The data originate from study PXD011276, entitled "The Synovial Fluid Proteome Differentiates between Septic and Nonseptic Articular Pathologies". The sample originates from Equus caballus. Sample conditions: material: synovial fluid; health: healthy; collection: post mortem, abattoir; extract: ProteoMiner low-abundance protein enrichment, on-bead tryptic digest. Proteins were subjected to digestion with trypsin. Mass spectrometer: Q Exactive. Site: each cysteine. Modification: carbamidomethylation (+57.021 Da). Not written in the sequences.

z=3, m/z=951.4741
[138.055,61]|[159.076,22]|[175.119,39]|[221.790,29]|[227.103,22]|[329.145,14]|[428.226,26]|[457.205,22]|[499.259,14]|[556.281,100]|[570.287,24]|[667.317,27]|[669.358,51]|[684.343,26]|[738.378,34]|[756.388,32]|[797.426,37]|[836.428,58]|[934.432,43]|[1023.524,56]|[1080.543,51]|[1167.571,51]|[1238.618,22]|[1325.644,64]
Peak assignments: 556.281 (y6); 1325.644 (y14); 1023.524 (y10); 669.358 (b8); 1167.571 (y12); 1080.543 (y11); 797.426 (y8); 738.378 (b9-H2O); 756.388 (b9); 667.317 (y7-NH3); 684.343 (y7); 428.226 (y4); 570.287 (b7); 227.103 (PE internal); 159.076 (TG internal); 457.205 (PSGSGA internal); 1238.618 (y13); 329.145 (PSGS internal)
Peptide call: LPSGSGAVSPTTGSAGSISASGPELQGAGHSK
ID confidence: probable
Formula: C118H194N36O46; Monoisotopic mass: 2851.3948 Da; Precursor error: +2.0 ppm; Explained intensity: 74%; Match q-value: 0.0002; Protein: AHNAK nucleoprotein (AHNAK, A0A3Q2HJF2); Protein positions: 209-240; Measured neutral mass: 2851.400 Da; Residues whose order the peaks leave open: L1-A7, P10-I18, P23-E24, G27-A28, G29-K32